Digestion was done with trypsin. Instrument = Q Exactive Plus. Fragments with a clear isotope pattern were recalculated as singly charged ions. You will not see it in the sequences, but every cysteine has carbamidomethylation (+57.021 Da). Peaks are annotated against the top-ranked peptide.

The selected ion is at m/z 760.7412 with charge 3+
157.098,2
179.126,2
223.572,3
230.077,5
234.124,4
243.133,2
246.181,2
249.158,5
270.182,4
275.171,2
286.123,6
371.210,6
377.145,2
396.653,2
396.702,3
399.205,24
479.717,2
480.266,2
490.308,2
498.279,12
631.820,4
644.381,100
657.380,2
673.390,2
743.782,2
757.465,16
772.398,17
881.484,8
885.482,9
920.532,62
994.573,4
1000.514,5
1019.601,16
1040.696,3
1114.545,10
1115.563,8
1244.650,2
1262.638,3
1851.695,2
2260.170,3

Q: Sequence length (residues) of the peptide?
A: Its length is 19 residues.

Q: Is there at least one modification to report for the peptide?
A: Negative.

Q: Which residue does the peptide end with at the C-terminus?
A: That is lysine (K).

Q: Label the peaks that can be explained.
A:
y2 +VK 246.18
y4 +ML 490.31
y6 +PG 644.38
y7 +I 757.47
y8 +Y 920.53
y9 +V 1019.60
b6 772.40
b7 +I 885.48
b8 +D 1000.51
b9 +N 1114.55
int. DN 230.08
int. PGM 286.12
int. DNF 377.15
int. IPGM 399.21
int. PGMLV 498.28

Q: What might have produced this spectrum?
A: KQWESLIDNFVYIPGMLVK, 99%

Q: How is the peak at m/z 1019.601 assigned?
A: m/z 1019.601 is identified as y9, representing the last 9 residues (VYIPGMLVK), charge 1+.

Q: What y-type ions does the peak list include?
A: y2, y4, y6, y7, y8 and y9.